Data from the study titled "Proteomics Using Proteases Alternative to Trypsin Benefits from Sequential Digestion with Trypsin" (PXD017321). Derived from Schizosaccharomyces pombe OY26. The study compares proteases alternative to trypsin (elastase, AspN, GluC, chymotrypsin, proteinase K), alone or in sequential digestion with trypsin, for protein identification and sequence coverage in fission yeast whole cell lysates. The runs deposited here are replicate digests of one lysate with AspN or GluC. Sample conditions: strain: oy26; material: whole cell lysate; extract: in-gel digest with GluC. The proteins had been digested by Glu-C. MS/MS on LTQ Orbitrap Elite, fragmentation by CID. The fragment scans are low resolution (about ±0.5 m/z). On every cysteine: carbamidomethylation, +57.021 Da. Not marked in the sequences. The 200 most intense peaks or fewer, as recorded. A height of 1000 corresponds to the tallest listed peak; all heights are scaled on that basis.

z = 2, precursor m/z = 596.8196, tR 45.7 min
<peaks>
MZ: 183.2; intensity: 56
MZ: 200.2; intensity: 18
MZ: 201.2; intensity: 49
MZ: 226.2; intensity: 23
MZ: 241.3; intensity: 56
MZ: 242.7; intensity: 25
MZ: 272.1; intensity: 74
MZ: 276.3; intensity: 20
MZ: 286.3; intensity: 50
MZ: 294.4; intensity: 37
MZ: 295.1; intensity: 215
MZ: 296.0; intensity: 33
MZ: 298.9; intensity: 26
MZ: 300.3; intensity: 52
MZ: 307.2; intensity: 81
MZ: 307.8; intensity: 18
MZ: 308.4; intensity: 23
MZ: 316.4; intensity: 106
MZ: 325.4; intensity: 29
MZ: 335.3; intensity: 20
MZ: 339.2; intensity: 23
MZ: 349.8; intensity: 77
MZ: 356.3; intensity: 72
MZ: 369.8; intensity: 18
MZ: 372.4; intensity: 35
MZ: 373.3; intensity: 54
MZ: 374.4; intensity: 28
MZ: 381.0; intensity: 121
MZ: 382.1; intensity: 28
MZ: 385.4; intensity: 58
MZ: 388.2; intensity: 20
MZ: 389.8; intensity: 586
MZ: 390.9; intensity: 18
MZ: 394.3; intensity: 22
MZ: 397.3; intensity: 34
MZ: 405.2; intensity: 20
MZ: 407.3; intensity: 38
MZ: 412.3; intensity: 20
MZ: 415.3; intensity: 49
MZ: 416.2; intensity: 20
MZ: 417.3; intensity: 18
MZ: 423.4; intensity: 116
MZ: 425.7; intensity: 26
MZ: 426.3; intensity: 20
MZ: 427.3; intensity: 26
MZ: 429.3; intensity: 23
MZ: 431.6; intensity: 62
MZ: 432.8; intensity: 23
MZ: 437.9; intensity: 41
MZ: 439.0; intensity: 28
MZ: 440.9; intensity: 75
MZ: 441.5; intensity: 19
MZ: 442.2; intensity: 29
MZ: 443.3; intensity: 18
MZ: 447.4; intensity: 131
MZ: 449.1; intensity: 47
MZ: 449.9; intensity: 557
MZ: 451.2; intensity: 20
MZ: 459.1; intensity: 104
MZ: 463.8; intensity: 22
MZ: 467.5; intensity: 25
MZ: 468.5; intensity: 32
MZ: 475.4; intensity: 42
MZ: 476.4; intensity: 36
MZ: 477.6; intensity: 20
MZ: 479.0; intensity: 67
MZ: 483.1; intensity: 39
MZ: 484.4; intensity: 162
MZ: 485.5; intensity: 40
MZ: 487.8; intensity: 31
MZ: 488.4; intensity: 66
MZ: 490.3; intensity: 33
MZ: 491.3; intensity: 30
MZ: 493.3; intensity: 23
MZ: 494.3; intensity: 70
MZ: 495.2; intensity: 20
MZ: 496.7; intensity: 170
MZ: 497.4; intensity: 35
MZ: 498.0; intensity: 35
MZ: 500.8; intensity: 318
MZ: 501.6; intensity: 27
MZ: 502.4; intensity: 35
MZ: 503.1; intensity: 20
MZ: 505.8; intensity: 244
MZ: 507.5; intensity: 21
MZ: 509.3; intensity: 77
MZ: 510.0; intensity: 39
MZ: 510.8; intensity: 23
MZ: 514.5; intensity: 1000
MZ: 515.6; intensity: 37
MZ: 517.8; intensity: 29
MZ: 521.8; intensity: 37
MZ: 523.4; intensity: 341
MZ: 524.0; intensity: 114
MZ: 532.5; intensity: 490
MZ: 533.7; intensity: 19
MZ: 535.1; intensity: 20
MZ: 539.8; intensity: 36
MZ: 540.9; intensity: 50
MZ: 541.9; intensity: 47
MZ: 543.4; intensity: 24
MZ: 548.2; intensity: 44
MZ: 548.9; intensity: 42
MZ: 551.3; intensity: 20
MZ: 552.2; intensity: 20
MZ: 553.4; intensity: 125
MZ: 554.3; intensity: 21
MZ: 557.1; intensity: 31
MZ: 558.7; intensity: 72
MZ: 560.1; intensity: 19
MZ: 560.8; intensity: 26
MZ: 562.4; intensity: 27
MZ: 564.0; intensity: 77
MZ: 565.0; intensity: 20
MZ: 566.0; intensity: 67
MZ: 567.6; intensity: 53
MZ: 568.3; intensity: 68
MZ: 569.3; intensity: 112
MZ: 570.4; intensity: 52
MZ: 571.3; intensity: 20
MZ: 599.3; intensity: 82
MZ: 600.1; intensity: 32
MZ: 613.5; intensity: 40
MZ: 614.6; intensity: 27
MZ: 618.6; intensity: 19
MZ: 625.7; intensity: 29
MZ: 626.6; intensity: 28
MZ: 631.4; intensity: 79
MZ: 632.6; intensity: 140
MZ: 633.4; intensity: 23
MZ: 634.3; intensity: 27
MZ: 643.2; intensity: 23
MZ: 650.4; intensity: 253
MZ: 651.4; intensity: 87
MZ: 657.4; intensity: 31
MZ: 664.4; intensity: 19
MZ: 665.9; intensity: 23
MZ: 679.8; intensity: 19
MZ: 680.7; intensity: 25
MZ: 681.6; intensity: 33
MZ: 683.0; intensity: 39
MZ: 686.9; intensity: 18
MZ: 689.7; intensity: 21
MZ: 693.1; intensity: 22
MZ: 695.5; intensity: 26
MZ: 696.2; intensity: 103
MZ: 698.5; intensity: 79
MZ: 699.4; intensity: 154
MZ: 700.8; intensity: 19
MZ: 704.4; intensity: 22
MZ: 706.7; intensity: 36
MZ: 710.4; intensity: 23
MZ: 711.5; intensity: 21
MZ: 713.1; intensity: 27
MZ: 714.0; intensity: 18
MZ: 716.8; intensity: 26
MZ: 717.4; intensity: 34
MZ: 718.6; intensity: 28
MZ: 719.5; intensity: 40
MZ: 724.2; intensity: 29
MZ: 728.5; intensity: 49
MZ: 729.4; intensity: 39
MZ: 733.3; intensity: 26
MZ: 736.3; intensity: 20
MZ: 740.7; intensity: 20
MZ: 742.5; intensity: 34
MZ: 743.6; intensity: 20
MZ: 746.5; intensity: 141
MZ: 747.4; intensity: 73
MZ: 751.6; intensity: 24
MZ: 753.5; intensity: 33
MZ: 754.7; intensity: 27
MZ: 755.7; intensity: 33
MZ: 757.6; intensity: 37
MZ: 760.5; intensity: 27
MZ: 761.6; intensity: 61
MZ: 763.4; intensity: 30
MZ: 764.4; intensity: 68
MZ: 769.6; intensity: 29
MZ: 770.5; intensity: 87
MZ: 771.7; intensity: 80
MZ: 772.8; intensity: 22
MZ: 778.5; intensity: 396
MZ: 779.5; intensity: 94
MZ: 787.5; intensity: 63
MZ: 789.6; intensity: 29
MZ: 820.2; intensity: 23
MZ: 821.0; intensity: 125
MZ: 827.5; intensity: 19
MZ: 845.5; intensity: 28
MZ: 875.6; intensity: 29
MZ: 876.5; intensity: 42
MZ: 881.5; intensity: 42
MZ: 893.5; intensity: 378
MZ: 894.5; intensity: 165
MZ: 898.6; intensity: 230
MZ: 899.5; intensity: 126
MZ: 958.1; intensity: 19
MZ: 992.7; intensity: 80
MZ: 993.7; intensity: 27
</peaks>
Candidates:
#1 (ac)-SAVDKRAKFE | 0.99
Molecular formula: C52H85N15O17
Calculated mass: 1191.6248 Da
Cleavages seen: 8 of 9
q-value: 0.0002
Taxon: Schizosaccharomyces pombe
Order taken from the database: F9-E10
What each peak is: 201.2 is b2; 295.1 is y2; 300.3 is b3; 389.8 is y6^2+; 415.3 is b4; 423.4 is y3; 447.4 is y7^2+; 449.9 is b8^2+; 494.3 is y4; 495.2 is y4 iso1; 496.7 is y8^2+; 523.4 is b9^2+ or y9-18^2+; 532.5 is y9^2+; 650.4 is y5; 651.4 is y5 iso1; 699.4 is b6; 760.5 is y6-18; 770.5 is b7; 778.5 is y6; 779.5 is y6 iso1; 881.5 is b8-17; 893.5 is y7; 894.5 is y7 iso1; 898.6 is b8; 899.5 is b8 iso1